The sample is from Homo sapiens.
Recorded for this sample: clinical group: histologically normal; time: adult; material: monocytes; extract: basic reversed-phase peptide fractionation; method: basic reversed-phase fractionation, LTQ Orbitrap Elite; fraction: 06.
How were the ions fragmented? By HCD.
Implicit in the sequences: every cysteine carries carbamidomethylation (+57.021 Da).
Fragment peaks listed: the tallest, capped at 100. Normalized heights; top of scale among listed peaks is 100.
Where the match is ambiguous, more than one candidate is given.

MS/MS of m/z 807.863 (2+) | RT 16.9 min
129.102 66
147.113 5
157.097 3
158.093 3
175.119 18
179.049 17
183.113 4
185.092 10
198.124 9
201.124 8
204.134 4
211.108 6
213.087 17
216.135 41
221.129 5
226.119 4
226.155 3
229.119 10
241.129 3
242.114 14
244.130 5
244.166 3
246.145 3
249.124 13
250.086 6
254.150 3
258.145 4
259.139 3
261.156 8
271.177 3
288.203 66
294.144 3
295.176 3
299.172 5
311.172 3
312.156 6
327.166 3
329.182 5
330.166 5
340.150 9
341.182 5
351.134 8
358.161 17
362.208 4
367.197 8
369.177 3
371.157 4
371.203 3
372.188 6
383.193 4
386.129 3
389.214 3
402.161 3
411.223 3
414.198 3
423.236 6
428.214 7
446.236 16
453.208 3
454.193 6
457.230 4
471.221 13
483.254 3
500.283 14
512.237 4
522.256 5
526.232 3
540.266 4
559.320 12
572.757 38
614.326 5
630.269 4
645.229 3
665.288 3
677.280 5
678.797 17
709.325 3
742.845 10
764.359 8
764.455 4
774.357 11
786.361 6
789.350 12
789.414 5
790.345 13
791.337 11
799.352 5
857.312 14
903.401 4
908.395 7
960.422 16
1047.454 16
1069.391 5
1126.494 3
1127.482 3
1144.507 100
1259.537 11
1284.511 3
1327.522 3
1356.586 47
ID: [Carbamyl]-SKPDPSGECNPDLR
Match confidence: firm, 99%
Also possible: none
Theoretical neutral mass: 1613.7104 Da
Matched intensity: 52%
From protein: Histone-binding protein RBBP4 (RBBP4, Q09028)
Residues: 159-172
Measured neutral mass: 1613.711 Da
Matched peaks:
y10	1144.507
y2	288.203
y12	1356.586
y10 2+	572.757
y1	175.119
y12 2+	678.797
PD internal	213.087
y9	1047.454
y8	960.422
b2-NH3	242.114
y4	500.283
b4	471.221
y11	1259.537
y6	774.357
DL internal	229.119
y13 2+	742.845
PS internal	185.092
DL-CO internal	201.124
b4-NH3	454.193
prec-NH3 2+	799.352
KPD internal	341.182
y5	614.326
y7	903.401
PSGE internal	371.157
y11 2+	630.269
PS-CO internal	157.097
PSGECN internal	645.229
b12	1327.522
y10-H2O	1126.494
y2-NH3	271.177
y10-NH3	1127.482
y4-NH3	483.254
y1-NH3	158.093
b2-H2O	241.129
b4-H2O	453.208
b2	259.139
KP internal	226.155